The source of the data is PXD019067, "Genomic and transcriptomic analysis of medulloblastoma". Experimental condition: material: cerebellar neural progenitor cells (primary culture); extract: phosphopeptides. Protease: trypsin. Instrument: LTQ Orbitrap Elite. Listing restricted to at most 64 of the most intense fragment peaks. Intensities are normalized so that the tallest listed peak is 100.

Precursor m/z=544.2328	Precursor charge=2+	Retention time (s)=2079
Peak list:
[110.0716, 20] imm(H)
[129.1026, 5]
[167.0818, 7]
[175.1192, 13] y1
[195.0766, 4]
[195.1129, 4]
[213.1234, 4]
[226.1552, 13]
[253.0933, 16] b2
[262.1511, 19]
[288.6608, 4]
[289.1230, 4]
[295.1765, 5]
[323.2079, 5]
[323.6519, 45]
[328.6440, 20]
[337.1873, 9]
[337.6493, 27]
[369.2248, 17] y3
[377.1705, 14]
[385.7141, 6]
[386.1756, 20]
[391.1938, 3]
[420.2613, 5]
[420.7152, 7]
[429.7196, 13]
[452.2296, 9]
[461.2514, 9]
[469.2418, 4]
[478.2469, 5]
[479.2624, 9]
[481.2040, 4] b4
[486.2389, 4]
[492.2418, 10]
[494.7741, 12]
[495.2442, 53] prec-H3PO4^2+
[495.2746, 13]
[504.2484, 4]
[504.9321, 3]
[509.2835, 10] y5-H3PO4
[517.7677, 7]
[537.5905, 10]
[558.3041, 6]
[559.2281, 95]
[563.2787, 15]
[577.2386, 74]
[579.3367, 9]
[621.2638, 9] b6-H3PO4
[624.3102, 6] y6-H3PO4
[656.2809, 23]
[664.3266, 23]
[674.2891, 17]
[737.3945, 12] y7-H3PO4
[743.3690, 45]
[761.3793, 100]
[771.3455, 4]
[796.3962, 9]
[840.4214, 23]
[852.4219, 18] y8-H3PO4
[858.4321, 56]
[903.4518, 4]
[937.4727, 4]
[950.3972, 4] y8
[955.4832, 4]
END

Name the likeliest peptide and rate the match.
HDLDAS[+79.9663]PPR, probability 0.99

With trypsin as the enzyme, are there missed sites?
It has none.

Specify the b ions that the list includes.
b2 and b4.